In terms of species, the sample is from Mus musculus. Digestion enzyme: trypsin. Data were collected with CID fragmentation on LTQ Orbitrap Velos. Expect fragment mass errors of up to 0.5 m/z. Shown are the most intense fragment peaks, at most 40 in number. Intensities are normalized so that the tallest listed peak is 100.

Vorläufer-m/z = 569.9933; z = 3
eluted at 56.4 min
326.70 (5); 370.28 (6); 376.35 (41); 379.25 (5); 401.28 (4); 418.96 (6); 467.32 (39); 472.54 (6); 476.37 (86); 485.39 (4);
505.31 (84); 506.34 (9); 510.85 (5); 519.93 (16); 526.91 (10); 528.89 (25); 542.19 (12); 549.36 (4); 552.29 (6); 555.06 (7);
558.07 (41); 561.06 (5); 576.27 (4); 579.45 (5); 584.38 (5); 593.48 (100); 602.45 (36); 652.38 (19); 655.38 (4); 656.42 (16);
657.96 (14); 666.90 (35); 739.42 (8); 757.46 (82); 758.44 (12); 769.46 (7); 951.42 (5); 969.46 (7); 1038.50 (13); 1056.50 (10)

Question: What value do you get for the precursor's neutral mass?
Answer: The neutral mass is 1706.958 Da, from (m/z − 1.00728) × 3.

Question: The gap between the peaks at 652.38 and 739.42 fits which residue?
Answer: Between the peaks lies a gap of 87.04, matching serine (S), for which the residue mass is 87.03.

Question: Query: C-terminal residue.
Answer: It is lysine (K).

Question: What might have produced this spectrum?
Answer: [+229.1629]-ILAETPDSFEK[+229.1629], firm, 99%

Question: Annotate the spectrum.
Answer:
| m/z | ion |
|---|---|
| 326.70 | y3++ |
| 376.35 | y1 |
| 379.25 | b5++ |
| 467.32 | y6-H2O++ |
| 476.37 | y6++ |
| 485.39 | b7++ |
| 505.31 | y2 |
| 506.34 | y2 13C |
| 519.93 | b8-H2O++ |
| 526.91 | y7++ |
| 528.89 | b8++ |
| 593.48 | b9-H2O++ |
| 602.45 | b9++ |
| 652.38 | y3 |
| 656.42 | b4 |
| 657.96 | b10-H2O++ |
| 666.90 | b10++ |
| 739.42 | y4 |
| 757.46 | b5 |
| 758.44 | b5 13C |
| 951.42 | y6 |
| 969.46 | b7 |
| 1038.50 | b8-H2O |
| 1056.50 | b8 |

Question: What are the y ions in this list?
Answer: y1, y2, y3, y4, y6 and y7.

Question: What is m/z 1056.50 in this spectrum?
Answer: The ion b8 gives the peak at m/z 1056.50; it corresponds to the first 8 residues (ILAETPDS), charge 1+.

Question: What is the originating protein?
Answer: Nuclear pore complex protein Nup88 (Nup88, Q8CEC0), residues 522 to 532.